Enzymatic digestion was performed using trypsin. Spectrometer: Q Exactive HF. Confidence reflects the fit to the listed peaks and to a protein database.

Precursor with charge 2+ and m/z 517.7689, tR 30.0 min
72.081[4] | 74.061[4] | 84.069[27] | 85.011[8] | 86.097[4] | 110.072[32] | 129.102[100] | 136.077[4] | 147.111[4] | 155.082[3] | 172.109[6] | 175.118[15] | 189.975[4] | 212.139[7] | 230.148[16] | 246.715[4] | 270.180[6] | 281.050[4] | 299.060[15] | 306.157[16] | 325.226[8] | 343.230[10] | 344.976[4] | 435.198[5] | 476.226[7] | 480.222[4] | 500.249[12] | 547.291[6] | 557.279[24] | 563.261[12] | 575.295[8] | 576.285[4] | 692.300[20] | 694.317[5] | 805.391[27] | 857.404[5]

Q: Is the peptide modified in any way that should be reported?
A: No, there is none to report.

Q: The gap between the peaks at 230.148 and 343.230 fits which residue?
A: Gap 113.082: leucine or isoleucine (L/I), residue mass 113.084.

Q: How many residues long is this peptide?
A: A total of 8 residues.

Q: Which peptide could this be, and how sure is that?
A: TKLEQEMR, 0.99

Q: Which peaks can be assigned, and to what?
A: 175.12 -> y1, 306.16 -> y2, 435.20 -> y3, 563.26 -> y4, 692.30 -> y5, 805.39 -> y6, 230.15 -> b2, 343.23 -> b3, 212.14 -> b2-H2O, 325.23 -> b3-H2O, 74.06 -> a1, 86.10 -> immonium L/I

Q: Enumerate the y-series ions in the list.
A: y1, y2, y3, y4, y5 and y6.

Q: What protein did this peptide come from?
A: Membrane protein insertase YidC 2 (yidC2, Q97NI6), residues 110 to 117.

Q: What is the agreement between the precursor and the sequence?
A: Compared with the calculated m/z (517.7686), the error amounts to +0.6 ppm.